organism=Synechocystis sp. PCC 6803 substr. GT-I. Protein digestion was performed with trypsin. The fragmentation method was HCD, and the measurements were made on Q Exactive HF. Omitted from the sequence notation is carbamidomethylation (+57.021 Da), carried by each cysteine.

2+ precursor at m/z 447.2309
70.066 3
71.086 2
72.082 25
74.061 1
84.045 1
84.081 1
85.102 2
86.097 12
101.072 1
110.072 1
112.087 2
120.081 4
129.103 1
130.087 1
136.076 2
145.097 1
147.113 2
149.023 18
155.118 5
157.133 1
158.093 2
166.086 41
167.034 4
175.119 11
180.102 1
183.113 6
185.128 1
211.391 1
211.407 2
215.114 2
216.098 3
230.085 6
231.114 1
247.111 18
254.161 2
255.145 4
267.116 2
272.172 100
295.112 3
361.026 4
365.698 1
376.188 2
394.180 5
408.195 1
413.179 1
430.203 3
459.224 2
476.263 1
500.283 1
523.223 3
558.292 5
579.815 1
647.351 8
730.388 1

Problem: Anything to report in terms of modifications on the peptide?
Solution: Yes. To be listed: oxidation on M2.

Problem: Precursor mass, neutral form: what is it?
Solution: It is 892.447 Da, since (m/z − 1.00728) × 2 gives that value.

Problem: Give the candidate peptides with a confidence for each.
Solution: VM[+15.9949]FLDPR (near certain)

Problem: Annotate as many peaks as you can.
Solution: 175.119 -> y1 | 272.172 -> y2 | 500.283 -> y4 | 647.351 -> y5 | 247.111 -> b2 | 394.180 -> b3 | 158.093 -> y1-17 | 254.161 -> y2-18 | 255.145 -> y2-17 | 730.388 -> y6-64 | 183.113 -> b2-64 | 558.292 -> b5-64 | 267.116 -> int(M[+15.9949]F-28) | 295.112 -> int(M[+15.9949]F) | 376.188 -> int(FLD) | 408.195 -> int(M[+15.9949]FL) | 523.223 -> int(M[+15.9949]FLD) | 70.066 -> imm. P | 72.082 -> imm. V | 86.097 -> imm. L/I | 112.087 -> imm. R-17 | 120.081 -> imm. F

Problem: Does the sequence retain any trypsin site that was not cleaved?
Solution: Count: 0.

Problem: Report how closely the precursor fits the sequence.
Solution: The computed m/z is 447.2311; the error is therefore -0.5 ppm.

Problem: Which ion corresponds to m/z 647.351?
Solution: The ion at m/z 647.351 is y5, corresponding to the last 5 residues (FLDPR), charge 1+.

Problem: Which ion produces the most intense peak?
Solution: m/z 272.172 is due to y2, that is, the last 2 residues (PR), charge 1+.